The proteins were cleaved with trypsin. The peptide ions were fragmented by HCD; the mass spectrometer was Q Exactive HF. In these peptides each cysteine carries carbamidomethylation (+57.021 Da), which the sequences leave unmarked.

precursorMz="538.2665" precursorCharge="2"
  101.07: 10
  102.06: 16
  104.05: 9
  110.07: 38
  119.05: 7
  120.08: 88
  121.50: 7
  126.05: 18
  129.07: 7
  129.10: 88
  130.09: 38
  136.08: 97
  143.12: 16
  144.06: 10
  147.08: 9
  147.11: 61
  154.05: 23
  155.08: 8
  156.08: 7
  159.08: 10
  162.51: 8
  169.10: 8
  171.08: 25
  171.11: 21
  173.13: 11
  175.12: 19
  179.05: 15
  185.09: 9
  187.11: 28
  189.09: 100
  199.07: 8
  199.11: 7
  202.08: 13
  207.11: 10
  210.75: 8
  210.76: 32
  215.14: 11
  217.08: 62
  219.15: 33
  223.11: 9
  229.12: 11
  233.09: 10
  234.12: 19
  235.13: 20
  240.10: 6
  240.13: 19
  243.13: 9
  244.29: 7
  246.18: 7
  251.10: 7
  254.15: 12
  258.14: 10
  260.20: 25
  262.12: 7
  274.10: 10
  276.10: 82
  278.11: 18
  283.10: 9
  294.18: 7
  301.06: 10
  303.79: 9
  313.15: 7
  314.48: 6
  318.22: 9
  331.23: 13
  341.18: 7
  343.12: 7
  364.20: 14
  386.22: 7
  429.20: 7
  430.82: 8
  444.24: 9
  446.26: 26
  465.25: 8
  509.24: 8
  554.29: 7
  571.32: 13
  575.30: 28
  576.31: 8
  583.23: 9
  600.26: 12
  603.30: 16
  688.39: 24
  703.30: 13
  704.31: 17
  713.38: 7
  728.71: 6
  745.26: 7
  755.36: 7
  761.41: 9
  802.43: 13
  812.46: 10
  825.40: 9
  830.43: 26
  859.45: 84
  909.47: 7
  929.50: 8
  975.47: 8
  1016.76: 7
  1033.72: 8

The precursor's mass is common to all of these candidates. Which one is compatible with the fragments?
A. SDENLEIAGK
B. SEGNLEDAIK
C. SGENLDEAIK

B (SEGNLEDAIK). Matched b and y ions by option: 1 for A, 10 for B and 7 for C.

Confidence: confident, 99%
Identified fragments:
147.11  y1
260.20  y2
331.23  y3
446.26  y4
575.30  y5
688.39  y6
802.43  y7
859.45  y8
217.08  b2
274.10  b3
129.10  y1-H2O
130.09  y1-NH3
199.07  b2-H2O
189.09  a2
429.20  internal-LEDA
102.06  E immonium